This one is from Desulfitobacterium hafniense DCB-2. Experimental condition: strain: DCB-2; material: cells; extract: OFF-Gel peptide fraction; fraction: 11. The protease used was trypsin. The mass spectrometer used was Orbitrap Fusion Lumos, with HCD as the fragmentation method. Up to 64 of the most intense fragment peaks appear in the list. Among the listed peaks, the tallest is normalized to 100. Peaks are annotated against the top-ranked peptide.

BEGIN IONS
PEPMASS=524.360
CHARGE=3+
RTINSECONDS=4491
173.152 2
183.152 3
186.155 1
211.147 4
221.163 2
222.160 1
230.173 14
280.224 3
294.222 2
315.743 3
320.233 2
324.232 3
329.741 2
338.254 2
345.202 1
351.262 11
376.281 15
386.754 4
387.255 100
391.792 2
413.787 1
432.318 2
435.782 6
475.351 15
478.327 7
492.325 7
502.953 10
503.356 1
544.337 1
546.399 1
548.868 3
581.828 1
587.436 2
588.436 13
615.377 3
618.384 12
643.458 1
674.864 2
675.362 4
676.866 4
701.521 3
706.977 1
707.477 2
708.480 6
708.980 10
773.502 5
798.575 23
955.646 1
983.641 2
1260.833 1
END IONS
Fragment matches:
ion	m/z
int PI-CO	183.152
int PI	211.147
cleaved tag	230.173
b1^2+	294.222
int PII	324.232
b2^2+	329.741
y4^2+	351.262
y1	376.281
b3^2+	387.255
b4^2+	435.782
y2	475.351
b5^2+	492.325
b6^2+	548.868
b1	587.436
y3	588.436
y4	701.521
b3	773.502
y5	798.575
a5	955.646
b5	983.641
Top candidate: (+229.16)-K(+229.16)ADPIIVK(+229.16)
Certainty: 0.99
Explained intensity: 72% | Bonds covered: 7 of 7 | Source protein: TRAP dicarboxylate transporter, DctP subunit (Dhaf_1067, B8FZQ3) | Position in protein: 50-57 | Neutral mass: 1570.058 Da